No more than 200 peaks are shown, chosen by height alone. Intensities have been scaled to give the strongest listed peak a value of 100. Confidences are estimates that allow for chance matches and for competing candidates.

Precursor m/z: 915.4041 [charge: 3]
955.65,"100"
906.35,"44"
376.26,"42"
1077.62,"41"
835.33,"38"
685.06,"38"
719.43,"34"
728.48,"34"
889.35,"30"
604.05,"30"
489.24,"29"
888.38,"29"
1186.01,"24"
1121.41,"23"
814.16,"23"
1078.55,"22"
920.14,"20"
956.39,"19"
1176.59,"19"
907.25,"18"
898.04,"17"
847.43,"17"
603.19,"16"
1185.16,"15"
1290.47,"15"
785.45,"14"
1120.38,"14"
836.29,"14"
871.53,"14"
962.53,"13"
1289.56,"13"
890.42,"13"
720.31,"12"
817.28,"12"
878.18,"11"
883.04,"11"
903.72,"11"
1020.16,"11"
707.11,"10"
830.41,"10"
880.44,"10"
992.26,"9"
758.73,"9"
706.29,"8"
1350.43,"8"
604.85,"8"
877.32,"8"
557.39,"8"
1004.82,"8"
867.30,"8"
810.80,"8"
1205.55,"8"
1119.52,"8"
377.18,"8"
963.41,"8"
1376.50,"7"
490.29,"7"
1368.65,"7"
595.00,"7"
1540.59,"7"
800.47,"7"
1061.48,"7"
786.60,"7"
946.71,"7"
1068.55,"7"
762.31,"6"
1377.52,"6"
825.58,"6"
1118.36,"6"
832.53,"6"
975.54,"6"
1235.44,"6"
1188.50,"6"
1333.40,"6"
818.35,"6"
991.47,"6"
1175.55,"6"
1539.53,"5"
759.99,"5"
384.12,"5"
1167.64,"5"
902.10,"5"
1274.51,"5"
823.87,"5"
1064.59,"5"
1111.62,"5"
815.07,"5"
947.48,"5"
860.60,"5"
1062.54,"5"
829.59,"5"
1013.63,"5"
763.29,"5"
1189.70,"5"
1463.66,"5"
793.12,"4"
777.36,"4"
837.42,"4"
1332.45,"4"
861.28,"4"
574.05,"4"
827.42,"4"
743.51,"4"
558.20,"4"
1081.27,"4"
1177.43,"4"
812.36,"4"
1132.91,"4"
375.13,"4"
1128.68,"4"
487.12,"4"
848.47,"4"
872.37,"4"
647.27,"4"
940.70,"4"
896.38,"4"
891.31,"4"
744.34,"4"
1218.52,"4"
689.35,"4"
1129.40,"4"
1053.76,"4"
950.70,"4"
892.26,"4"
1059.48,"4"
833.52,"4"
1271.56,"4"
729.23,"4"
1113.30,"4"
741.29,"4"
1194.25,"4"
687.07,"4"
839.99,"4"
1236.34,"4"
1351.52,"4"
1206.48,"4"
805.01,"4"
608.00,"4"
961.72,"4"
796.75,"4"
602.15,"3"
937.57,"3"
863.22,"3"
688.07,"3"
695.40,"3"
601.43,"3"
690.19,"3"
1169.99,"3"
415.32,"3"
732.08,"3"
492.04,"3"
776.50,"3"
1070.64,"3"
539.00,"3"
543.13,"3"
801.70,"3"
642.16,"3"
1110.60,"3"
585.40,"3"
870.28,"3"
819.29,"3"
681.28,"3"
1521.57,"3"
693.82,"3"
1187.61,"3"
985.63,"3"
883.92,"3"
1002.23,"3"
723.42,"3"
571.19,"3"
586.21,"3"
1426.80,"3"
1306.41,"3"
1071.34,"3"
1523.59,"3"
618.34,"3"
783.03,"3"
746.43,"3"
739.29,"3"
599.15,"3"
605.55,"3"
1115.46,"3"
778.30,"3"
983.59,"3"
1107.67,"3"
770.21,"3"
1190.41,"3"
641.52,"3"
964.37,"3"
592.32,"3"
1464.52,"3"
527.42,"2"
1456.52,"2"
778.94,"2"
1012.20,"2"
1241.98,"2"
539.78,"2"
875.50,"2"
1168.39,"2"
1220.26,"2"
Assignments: b3 at 375.13, y1 at 376.26, y1 iso1 at 377.18, y2 at 489.24, y2 iso1 at 490.29, y8++ at 603.19, y9++ at 685.06, b6 at 706.29, y4 at 719.43, y4 iso1 at 720.31, y10++ at 728.48, y11++ at 785.45, y12++ at 814.16, b7-H2O at 817.28, y5-NH3 at 830.41, b7 at 835.33, b7 iso1 at 836.29, y5 at 847.43, y5 iso1 at 848.47, y13++ at 871.53, b16-H2O++ at 883.04, b8-H2O at 888.38, b8-NH3 at 889.35, b8-NH3 iso1 at 890.42, b8 at 906.35, b8 iso1 at 907.25, y14++ at 920.14, y15++ at 955.65, y6 at 962.53, y6 iso1 at 963.41, y16++ at 1020.16, y17++ or y7 at 1077.62, b10 at 1118.36, y18++ at 1121.41, b11 at 1175.55, b21++ at 1185.16, y8 at 1205.55, y8 iso1 at 1206.48, b12 at 1289.56, y9 at 1368.65, b13 at 1376.50, b13 iso1 at 1377.52, b14 at 1539.53
Ranking:
1. QVFESDEAPDGNSYQDDQDDLK(tmt), 99%
PTMs: a TMT 6/10/11-plex tag on K22
Cleavages seen: 16 of 21

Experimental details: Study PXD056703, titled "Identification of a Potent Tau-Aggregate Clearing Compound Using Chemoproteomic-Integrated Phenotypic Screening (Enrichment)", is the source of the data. The origin of the sample is Homo sapiens. The sample: strain: SH-SY5Y; material: cell lysate; extract: streptavidin enrichment of probe-labelled proteins. Cleavage enzyme: trypsin. Fragmentation was carried out by CID, with Orbitrap Fusion Lumos as the instrument. Low-resolution MS/MS; allow 0.5 m/z on fragment masses.